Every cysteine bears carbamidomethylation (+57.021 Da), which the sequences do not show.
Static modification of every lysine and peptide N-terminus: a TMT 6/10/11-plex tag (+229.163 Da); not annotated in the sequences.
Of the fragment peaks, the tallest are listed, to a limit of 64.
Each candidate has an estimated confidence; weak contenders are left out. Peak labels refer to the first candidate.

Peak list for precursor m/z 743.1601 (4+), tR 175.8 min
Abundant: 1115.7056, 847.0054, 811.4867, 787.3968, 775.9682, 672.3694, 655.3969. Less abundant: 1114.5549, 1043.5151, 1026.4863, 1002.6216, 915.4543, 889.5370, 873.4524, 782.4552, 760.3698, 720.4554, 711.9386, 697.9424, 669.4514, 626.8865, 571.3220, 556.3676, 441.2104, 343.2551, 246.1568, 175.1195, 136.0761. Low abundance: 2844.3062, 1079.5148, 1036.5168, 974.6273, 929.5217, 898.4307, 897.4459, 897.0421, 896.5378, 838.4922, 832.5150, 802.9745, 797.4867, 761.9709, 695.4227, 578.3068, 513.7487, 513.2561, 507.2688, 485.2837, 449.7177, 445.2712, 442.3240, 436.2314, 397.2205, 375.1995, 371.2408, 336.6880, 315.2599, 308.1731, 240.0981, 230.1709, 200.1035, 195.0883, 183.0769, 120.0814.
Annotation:
| m/z | ion |
|---|---|
| 775.97 | b(12)^2 |
| 811.49 | b(13)^2 |
| 655.40 | b(10)^2 |
| 847.01 | b(14)^2 |
| 672.37 | y(6)-CH4SO |
| 1115.71 | b(8) |
| 787.40 | y(7)-CH4SO |
| 711.94 | b(11)^2 |
| 889.54 | b(6) |
| 1002.62 | b(7) |
| 915.45 | y(8)-CH4SO |
| 669.45 | b(4) |
| 136.08 | imm(Y) |
| 626.89 | b(9)^2 |
| 556.37 | b(3) |
| 246.16 | y(2) |
| 175.12 | y(1) |
| 571.32 | y(5)-CH4SO |
| 1114.55 | y(10)-CH4SO |
| 1043.52 | y(9)-CH4SO |
| 343.26 | b(1) |
| 832.52 | b(5) |
| 200.10 | int. QA |
| 442.32 | b(2) |
| 230.17 | intact tag |
| 195.09 | int. HG |
| 897.04 | b(15)^2 iso1 |
| 896.54 | b(15)^2 |
| 308.17 | int. LHG |
| 375.20 | y(3) |
| 838.49 | b(14)-NH3^2 |
| 802.97 | b(13)-NH3^2 |
| 315.26 | a(1) |
| 974.63 | a(7) |
| 436.23 | int. HGLQ |
Sequence: LVNLYGLLHGLQAAVAQQDTLM(ox)EAR (almost certain, 99%)
Modified residues: oxidation on M22
Molecular formula: C128[13C]4H218N35[15N]O39S
Theoretical neutral mass: 2968.6007 Da
Error: +3.6 ppm
Bond coverage: 18 of 24
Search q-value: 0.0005
Protein's organism: Homo sapiens
Stretches of unproven order: A16-M22

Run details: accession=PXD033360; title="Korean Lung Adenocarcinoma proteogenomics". The sample material stems from Homo sapiens. Proteolysis was carried out with trypsin. Tandem mass spectra were obtained on Q Exactive by means of HCD fragmentation.